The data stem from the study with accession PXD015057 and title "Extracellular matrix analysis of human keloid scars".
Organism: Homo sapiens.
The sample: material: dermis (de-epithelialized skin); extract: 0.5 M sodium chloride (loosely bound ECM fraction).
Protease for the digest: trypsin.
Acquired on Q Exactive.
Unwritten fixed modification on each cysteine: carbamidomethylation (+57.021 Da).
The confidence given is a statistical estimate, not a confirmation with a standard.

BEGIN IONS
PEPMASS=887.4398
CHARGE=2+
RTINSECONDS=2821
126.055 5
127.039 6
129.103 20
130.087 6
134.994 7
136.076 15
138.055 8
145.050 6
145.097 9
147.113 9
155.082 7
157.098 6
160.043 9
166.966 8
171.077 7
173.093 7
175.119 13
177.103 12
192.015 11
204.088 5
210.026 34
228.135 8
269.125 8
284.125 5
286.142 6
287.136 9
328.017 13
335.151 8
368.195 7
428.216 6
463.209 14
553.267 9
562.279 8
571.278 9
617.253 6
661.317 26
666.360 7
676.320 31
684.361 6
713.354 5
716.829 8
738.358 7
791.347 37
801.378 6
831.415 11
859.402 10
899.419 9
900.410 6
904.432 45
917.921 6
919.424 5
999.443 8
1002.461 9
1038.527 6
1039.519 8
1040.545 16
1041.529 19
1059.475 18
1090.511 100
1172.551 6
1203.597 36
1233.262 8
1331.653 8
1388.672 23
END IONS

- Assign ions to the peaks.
  129.103 -> a2, 157.098 -> b2, 175.119 -> y1, 228.135 -> b3, 269.125 -> int. TGQ-H2O, 287.136 -> int. TGQ, 335.151 -> y2, 368.195 -> b5-H2O, 463.209 -> y3, 562.279 -> y4, 571.278 -> b7, 666.360 -> b8-H2O, 676.320 -> y5, 791.347 -> y6, 904.432 -> y7, 1090.511 -> y8, 1203.597 -> y9, 1331.653 -> y10, 1388.672 -> y11

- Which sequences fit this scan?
  VGAGTGQIWLDNVQCR
Certainty: high

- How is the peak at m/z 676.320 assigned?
  m/z 676.320 is labelled y5, which refers to the last 5 residues (NVQCR), charge 1+.

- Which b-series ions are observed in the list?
  b2, b3 and b7.

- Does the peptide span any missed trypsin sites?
  The peptide contains none.